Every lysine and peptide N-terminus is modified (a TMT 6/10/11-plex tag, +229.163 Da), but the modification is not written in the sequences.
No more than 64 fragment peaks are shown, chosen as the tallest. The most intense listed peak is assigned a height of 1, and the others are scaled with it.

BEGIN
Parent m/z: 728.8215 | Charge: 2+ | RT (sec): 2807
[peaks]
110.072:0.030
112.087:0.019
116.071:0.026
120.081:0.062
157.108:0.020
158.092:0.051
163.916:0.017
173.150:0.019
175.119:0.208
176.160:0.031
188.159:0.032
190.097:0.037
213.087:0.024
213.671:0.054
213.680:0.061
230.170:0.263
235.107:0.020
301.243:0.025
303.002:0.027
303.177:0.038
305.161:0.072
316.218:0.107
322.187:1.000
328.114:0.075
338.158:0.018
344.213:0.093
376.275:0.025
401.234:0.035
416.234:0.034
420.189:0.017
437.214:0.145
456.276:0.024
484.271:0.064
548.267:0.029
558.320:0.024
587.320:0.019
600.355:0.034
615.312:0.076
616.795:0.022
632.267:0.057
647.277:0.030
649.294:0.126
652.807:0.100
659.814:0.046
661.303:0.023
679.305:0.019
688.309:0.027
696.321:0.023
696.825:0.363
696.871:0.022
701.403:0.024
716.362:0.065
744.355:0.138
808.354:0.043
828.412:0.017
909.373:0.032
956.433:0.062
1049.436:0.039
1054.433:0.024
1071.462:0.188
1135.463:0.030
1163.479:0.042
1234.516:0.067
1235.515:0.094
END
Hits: {"NGM[Oxidation]MEPDDFR": 0.99}
Elemental formula: C57[13C]4H94N15[15N]O21S2
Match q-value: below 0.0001
Source protein: Actinin alpha 3 (ACTN3, E7D103)
Location: 778-787
Neutral mass: 1455.628 Da
Order not fixed by the main ion series: P6-D7
Matched peaks: 175.119: y1 +R, 322.187: y2 +F, 437.214: y3 +D, 649.294: y5 +PD, 909.373: y7 +ME, 344.213: b1 +N, 401.234: b2 +G, 548.267: b3 +M[Oxidation], 679.305: b4 +M, 808.354: b5 +E, 1135.463: b8 +PDD, 157.108: y1-18, 158.092: y1-17, 305.161: y2-17, 420.189: y3-17, 632.267: y5-17, 1049.436: y9-64, 484.271: b3-64, 615.312: b4-64, 661.303: b4-18, 744.355: b5-64, 956.433: b7-64, 1071.462: b8-64, 316.218: a1, 696.825: precursor-64^2, 213.087: int(PD), 328.114: int(PDD), 112.087: immonium R-17, 120.081: immonium F, 230.170: tag ion

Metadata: Sample origin: Equus caballus. Conditions of this sample: strain: Warmblood; material: gluteus medius muscle; mixed groups: myofibrillar myopathy and control horses in one TMT10 set; extract: RIPA buffer protein extract, tryptic peptides. The proteins underwent trypsin digestion. The peptides were measured on Q Exactive HF.